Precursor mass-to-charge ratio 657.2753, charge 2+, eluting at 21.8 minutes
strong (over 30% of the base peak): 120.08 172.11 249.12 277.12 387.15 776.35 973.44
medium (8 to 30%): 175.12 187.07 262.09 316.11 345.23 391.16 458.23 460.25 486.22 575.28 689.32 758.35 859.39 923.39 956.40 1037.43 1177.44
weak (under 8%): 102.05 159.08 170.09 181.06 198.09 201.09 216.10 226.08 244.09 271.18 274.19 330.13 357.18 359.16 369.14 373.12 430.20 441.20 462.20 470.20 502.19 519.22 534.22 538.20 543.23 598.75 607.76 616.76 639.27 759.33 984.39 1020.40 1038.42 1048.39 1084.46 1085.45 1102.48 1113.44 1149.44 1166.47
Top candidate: FENM(+15.99)SNDDAVR, 99%
Mods: oxidation on M4
Elemental formula: C52H80N16O22S
Share of listed intensity explained: 68%
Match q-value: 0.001
Precursor neutral mass: 1312.536 Da
Fragment annotation: 120.08 is immonium F; 776.35 is y7; 249.12 is a2; 973.44 is y9-CH4SO; 277.12 is b2; 689.32 is y6; 1037.43 is y9; 175.12 is y1; 187.07 is int(DA); 859.39 is y8-CH4SO; 345.23 is y3; 460.25 is y4; 575.28 is y5; 391.16 is b3; 923.39 is y8; 262.09 is int(NM(+15.99)); 758.35 is y7-H2O; 102.05 is immonium E; 274.19 is y2; 1102.48 is y10-CH4SO; 1166.47 is y10; 1020.40 is y9-NH3; 244.09 is int(EN); 759.33 is y7-NH3; 1149.44 is y10-NH3; 159.08 is int(DA-CO); 462.20 is y8²⁺; 226.08 is int(EN-H2O); 519.22 is y9²⁺; 538.20 is b4; 216.10 is int(EN-CO); 430.20 is y8-CH4SO²⁺

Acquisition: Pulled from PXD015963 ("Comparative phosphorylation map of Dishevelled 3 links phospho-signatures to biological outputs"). organism=Homo sapiens. Sample conditions: strain: HEK293T; material: cells, anti-FLAG immunoprecipitate (DVL3 gel band); genotype: FLAG-DVL3 overexpression; treatment: RIPK4 co-expression; extract: unenriched digest. Cleavage enzyme: trypsin. These are HCD spectra acquired on LTQ Orbitrap Elite.